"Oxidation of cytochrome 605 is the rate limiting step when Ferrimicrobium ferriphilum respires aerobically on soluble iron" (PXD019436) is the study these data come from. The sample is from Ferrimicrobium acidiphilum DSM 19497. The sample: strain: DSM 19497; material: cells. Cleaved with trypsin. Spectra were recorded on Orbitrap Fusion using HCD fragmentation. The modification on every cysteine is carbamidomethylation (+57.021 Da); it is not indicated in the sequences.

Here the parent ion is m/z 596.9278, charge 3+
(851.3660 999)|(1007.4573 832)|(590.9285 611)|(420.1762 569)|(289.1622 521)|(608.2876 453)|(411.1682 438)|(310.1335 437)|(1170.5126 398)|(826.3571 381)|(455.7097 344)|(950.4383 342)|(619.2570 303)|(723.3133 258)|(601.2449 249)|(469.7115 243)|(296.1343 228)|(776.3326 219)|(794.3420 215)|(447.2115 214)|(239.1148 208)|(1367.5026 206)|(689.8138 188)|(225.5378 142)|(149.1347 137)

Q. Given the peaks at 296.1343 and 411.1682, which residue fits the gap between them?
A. It works out to 115.0339, which fits aspartate (D) (residue mass 115.0269).

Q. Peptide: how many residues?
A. 17 residues.

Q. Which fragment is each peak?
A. 289.1622 is y2, 608.2876 is y5, 723.3133 is y6, 794.3420 is y7, 851.3660 is y8, 950.4383 is y9, 1007.4573 is y10, 1170.5126 is y11, 689.8138 is y13 2+, 826.3571 is y16 2+, 239.1148 is b2, 296.1343 is b3, 411.1682 is b4, 619.2570 is b6, 310.1335 is b6 2+, 420.1762 is b8 2+, 469.7115 is b9 2+, 776.3326 is y7-H2O, 601.2449 is b6-H2O, 590.9285 is prec-H2O 3+

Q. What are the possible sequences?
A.
1) HTGDAHYGVGADFGDNR 0.99